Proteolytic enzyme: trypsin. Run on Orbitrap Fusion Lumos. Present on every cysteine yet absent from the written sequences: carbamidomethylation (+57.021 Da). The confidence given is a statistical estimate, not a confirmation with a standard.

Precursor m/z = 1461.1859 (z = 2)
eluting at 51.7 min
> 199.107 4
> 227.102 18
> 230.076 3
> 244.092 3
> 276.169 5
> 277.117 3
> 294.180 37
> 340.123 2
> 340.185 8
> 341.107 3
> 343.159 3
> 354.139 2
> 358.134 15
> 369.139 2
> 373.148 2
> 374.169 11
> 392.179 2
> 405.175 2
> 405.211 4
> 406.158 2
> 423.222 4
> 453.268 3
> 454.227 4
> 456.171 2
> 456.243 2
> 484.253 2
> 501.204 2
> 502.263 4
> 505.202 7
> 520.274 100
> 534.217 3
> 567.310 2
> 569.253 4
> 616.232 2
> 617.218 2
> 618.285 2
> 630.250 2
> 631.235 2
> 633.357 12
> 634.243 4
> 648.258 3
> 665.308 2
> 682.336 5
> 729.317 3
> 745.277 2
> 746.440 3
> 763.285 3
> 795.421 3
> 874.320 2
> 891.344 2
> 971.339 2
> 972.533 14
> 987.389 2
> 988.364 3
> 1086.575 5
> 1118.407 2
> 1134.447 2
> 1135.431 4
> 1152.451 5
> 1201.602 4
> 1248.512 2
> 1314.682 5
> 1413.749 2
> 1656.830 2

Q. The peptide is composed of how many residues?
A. 24 residues in total.

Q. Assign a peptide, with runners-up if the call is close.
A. NDQFEEQNFLNEVLDNPELIPEFK
How sure: almost certain, 99%
Alternatives: none in contention

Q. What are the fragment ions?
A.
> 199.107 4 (int PE-CO)
> 227.102 18 (int PE)
> 230.076 3 (b2+)
> 244.092 3 (int DQ)
> 276.169 5 (y2-H2O+)
> 277.117 3 (int FE)
> 294.180 37 (y2+)
> 340.123 2 (b3-H2O+)
> 340.185 8 (int PEL)
> 341.107 3 (b3-NH3+)
> 343.159 3 (int NEV)
> 354.139 2 (?)
> 358.134 15 (b3+)
> 369.139 2 (?)
> 373.148 2 (?)
> 374.169 11 (int PEF)
> 392.179 2 (?)
> 405.175 2 (int QFE)
> 405.211 4 (y3-H2O+)
> 406.158 2 (int FEE)
> 423.222 4 (y3+)
> 453.268 3 (int PELI)
> 454.227 4 (int NPEL)
> 456.171 2 (int DNPE)
> 456.243 2 (int LNEV)
> 484.253 2 (?)
> 501.204 2 (?)
> 502.263 4 (y4-H2O+)
> 505.202 7 (b4+)
> 520.274 100 (y4+)
> 534.217 3 (int QFEE)
> 567.310 2 (?)
> 569.253 4 (?)
> 616.232 2 (b5-H2O+)
> 617.218 2 (b5-NH3+)
> 618.285 2 (?)
> 630.250 2 (?)
> 631.235 2 (?)
> 633.357 12 (y5+)
> 634.243 4 (b5+)
> 648.258 3 (?)
> 665.308 2 (?)
> 682.336 5 (?)
> 729.317 3 (?)
> 745.277 2 (b6-H2O+)
> 746.440 3 (y6+)
> 763.285 3 (b6+)
> 795.421 3 (?)
> 874.320 2 (b7-NH3+)
> 891.344 2 (b7+)
> 971.339 2 (?)
> 972.533 14 (y8+)
> 987.389 2 (?)
> 988.364 3 (b8-NH3+)
> 1086.575 5 (y9+)
> 1118.407 2 (?)
> 1134.447 2 (b9-H2O+)
> 1135.431 4 (b9-NH3+)
> 1152.451 5 (b9+)
> 1201.602 4 (y10+)
> 1248.512 2 (b10-NH3+)
> 1314.682 5 (y11+)
> 1413.749 2 (y12+)
> 1656.830 2 (y14+)

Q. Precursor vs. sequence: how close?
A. Theory gives m/z 1461.1956; the error is then -6.7 ppm.

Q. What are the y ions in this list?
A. y2, y3, y4, y5, y6, y8, y9, y10, y11, y12 and y14.

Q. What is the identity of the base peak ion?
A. mz=520.274; ion=y4+; description=the last 4 residues (PEFK), charge 1+